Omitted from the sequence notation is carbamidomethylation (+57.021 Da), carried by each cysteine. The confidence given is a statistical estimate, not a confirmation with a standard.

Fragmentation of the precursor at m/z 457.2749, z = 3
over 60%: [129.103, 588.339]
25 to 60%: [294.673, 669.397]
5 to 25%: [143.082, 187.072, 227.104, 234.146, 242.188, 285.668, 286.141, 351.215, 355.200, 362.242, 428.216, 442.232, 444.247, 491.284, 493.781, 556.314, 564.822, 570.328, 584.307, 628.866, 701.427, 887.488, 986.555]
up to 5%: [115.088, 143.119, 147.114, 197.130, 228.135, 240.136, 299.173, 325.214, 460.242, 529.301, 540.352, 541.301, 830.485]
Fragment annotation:
m/z 147.114: y1
m/z 234.146: y2
m/z 362.242: y3
m/z 491.284: y4
m/z 588.339: y5
m/z 294.673: y5²⁺
m/z 701.427: y6
m/z 351.215: y6²⁺
m/z 887.488: y8
m/z 444.247: y8²⁺
m/z 986.555: y9
m/z 493.781: y9²⁺
m/z 529.301: y10²⁺
m/z 564.822: y11²⁺
m/z 628.866: y12²⁺
m/z 242.188: b2
m/z 540.352: b6
m/z 669.397: b7
m/z 129.103: y1-H2O
m/z 570.328: y5-H2O
m/z 285.668: y5-H2O²⁺
m/z 115.088: internal AA-CO
m/z 143.082: internal AA
m/z 187.072: internal GE
m/z 227.104: internal PE
m/z 228.135: internal AVG
m/z 286.141: internal VGE
m/z 299.173: internal AAVG
m/z 355.200: internal PEK
m/z 442.232: internal PEKS
Proposed peptide: LKAAVGELPEKSK
Probability correct: 99%
Mods: none
Molecular formula: C61H108N16O19
Precursor error: +3.8 ppm
Share of listed intensity explained: 90%
Backbone bonds with an ion: 12 of 12
Order not shown by the fragments: none

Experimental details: The biological material was derived from Homo sapiens. Fragmentation used: HCD.